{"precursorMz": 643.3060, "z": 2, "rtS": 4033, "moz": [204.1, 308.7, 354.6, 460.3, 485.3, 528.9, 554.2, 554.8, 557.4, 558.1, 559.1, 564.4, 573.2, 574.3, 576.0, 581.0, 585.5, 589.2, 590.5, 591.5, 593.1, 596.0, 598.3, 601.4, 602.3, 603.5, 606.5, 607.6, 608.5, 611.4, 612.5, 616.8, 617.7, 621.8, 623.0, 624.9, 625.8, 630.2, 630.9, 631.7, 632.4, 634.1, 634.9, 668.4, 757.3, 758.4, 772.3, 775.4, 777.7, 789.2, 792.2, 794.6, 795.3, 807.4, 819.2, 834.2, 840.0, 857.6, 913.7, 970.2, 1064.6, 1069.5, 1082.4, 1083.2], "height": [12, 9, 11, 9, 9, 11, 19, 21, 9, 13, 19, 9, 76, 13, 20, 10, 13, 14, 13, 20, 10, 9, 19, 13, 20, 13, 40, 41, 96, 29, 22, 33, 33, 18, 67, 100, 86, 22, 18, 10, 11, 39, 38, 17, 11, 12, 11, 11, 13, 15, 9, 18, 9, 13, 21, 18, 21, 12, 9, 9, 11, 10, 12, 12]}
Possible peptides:
- DTNYNDFVIGK (0.95)
Modified residues: none; Chemical formula: C57H84N14O20; Theoretical neutral mass: 1284.5986 Da; Precursor error: -0.9 ppm; Matched intensity: 7%; Protein match: Methionine-rich storage protein (PMACD_LOCUS6907, A0A821S0M1); Location: 20-30; Observed mass: 1284.597 Da
Ion assignments: 204.1 y_2; 634.1 precursor-H2O(2+); 775.4 y_7-NH3; 792.2 y_7; 1069.5 y_9; 1082.4 b_9

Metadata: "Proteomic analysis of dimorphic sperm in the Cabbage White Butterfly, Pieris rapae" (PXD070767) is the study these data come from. Material from Pieris rapae rapae was analysed. The study characterizes the sperm proteome of the Cabbage White butterfly, comparing fertilizing eupyrene sperm with anucleate apyrene sperm. Sperm morphs were separated by panning from wild-caught adult males, pooled three males per biological replicate (six per morph), and analyzed label-free with technical replicates. Recorded for this sample: health: wild-caught adult male. The digestion used trypsin. Acquisition details: instrument Orbitrap Fusion Lumos, fragmentation CID. Low-resolution MS/MS; allow 0.5 m/z on fragment masses.